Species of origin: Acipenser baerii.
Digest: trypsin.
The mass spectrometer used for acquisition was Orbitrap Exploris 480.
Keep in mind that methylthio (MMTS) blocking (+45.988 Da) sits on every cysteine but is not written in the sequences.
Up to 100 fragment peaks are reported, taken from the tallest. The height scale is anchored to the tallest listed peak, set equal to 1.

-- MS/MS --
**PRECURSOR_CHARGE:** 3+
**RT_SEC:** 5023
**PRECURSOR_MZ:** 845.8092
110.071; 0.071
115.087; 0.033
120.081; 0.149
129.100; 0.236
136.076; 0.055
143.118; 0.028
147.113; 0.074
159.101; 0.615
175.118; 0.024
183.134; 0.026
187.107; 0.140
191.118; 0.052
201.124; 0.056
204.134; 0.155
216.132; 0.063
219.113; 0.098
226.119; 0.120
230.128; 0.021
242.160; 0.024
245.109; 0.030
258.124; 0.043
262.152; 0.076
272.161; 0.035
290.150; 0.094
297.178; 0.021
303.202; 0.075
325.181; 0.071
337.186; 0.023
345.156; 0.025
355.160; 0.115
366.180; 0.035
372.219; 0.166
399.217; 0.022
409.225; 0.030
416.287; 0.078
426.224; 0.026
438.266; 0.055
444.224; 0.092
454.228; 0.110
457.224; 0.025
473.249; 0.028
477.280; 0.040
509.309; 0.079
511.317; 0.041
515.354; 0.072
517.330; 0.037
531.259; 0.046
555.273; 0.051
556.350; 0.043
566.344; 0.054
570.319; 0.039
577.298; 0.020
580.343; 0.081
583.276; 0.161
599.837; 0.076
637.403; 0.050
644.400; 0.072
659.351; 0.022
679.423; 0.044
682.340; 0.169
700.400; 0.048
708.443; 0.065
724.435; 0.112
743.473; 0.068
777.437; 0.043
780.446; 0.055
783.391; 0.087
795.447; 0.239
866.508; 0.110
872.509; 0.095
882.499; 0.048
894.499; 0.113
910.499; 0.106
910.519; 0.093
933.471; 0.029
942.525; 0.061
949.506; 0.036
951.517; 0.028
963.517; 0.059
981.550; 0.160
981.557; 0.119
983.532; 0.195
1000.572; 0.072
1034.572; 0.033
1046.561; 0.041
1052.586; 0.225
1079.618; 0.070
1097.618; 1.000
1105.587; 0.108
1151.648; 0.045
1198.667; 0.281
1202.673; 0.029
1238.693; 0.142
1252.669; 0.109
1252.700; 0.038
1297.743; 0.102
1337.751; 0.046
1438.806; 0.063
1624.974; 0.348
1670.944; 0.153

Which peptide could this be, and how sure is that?
SVWASKPGGLLAAVTPQEVEVLVGK
Confidence: 99%

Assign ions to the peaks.
147.113 -> y1 | 204.134 -> y2 | 303.202 -> y3 | 416.287 -> y4 | 515.354 -> y5 | 644.400 -> y6 | 743.473 -> y7 | 872.509 -> y8 | 1000.572 -> y9 | 1097.618 -> y10 | 1198.667 -> y11 | 599.837 -> y11++ | 1297.743 -> y12 | 187.107 -> b2 | 444.224 -> b4 | 531.259 -> b5 | 659.351 -> b6 | 983.532 -> b10 | 1238.693 -> b13 | 1337.751 -> b14 | 1438.806 -> b15 | 1079.618 -> y10-H2O | 272.161 -> internal AVT | 345.156 -> internal WAS | 355.160 -> internal PQE | 454.228 -> internal PQEV | 473.249 -> internal WASK | 509.309 -> internal PGGLLA | 583.276 -> internal PQEVE | 682.340 -> internal PQEVEV

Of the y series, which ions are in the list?
y1, y2, y3, y4, y5, y6, y7, y8, y9, y10, y11 and y12.

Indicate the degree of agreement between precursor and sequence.
Using the theoretical m/z of 845.8109, one obtains an error of -2.0 ppm.

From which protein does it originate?
Profilin (EOD39_13144, A0A662YQF9, Acipenser ruthenus), residues 30 to 54; it is shared, with other genes numbering 2.